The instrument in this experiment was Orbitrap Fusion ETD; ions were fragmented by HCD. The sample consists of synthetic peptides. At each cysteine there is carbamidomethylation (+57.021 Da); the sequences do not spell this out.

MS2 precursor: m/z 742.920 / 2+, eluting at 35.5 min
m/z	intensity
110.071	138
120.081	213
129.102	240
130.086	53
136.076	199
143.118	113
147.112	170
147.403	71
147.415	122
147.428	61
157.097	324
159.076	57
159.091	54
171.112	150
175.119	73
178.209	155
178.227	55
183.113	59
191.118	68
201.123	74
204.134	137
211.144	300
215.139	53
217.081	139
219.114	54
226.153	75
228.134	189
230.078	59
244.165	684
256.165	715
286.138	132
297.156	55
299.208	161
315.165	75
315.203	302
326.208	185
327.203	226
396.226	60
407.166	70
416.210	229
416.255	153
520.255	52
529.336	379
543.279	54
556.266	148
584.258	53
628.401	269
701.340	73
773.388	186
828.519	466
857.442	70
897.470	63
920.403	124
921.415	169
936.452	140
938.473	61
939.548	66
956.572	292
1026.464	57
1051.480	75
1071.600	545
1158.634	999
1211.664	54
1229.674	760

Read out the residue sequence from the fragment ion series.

The precursor m/z of 742.920 at charge 2+ translates to a neutral mass of 1483.825 Da.

From a start of water plus a proton (19.018), the y ions read from the C-terminal end:
y1 147.112: +128.094 = K
y2 244.165: +97.053 = P
y3 315.203: +71.038 = A
y4 416.255: +101.052 = T
y5 529.336: +113.081 = L/I
y6 628.401: +99.065 = V
y8 828.519: +200.118 = possibly L/I + S, or T + V
y9 956.572: +128.053 = Q
y10 1071.600: +115.028 = D
y11 1158.634: +87.034 = S
y12 1229.674: +71.040 = A
The last y ion falls 255.16 short of MH+, which corresponds to possibly R + V

b series read N-terminus first; origin at a proton (1.007):
b ion 157.097: +156.090 = possibly R, or G + V
b ion 256.165: +99.068 = V
b ion 327.203: +71.038 = A
b ion 857.442: +530.239 = an unresolved gap

So far the sequence reads <156.090>VASDQ<200.118>VLTAPK, with masses in place of the unread parts. Leu and Ile weigh the same, so both are written L.

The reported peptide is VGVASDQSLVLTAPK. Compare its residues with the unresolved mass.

156.090 = VG (calculated 156.090)
200.118 = SL (calculated 200.116)
Its calculated mass is 1483.825 Da, and the precursor gives 1483.825.

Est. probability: 99%
Fragment annotation: 147.112 y(1) +K | 244.165 y(2) +P | 315.203 y(3) +A | 416.255 y(4) +T | 529.336 y(5) +L | 628.401 y(6) +V | 828.519 y(8) +SL | 956.572 y(9) +Q | 1071.600 y(10) +D | 1158.634 y(11) +S | 1229.674 y(12) +A | 157.097 b(2) +VG | 256.165 b(3) +V | 327.203 b(4) +A | 857.442 b(9) | 130.086 y(1)-NH3 | 226.153 y(2)-H2O | 939.548 y(9)-NH3 | 1211.664 y(12)-H2O | 396.226 b(5)-H2O | 129.102 a(2) | 299.208 a(4) | 143.118 int VA-CO | 159.076 int AS | 171.112 int VA | 183.113 int SL-H2O | 201.123 int SL | 215.139 int LT | 228.134 int GVA | 315.165 int GVAS